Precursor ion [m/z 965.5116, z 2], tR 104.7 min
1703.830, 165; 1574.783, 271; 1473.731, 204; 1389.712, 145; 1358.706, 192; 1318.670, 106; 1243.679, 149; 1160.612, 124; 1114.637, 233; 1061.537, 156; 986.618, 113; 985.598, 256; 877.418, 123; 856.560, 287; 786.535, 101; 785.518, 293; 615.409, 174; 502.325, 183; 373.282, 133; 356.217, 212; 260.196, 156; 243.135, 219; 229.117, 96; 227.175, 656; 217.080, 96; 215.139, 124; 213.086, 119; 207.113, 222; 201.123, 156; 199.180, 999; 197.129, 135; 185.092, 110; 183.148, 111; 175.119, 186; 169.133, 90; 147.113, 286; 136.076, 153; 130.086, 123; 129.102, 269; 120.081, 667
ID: LLQ(+0.98)TDDEEEAGLLELLK (favoured) or LLQTDDEEEAGLLELLK picked at isotope +1 (outside chance)
Protein: Exportin-2 (CSE1L, P55060) | Precursor neutral mass: 1929.009 Da
Fragment matches for the first candidate:
  129.102 y_1-H2O
  130.086 y_1-NH3
  147.113 y_1
  199.180 a_2
  215.139 LQ(+0.98)-CO internal
  227.175 b_2
  243.135 LQ(+0.98) internal
  260.196 y_2
  356.217 b_3
  373.282 y_3
  502.325 y_4
  615.409 y_5
  785.518 y_7
  856.560 y_8
  985.598 y_9
  1114.637 y_10
  1243.679 y_11
  1358.706 y_12
  1473.731 y_13
  1574.783 y_14
  1703.830 y_15

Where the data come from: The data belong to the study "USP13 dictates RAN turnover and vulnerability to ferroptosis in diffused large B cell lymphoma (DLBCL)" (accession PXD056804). Sample origin: Homo sapiens. Recorded for this sample: strain: HEK293T; material: cells; genotype: USP13 overexpression; medium: DMEM with 10% fetal bovine serum; time: 48 h after transfection. Protease: trypsin. Instrument: Q Exactive; fragmentation: HCD.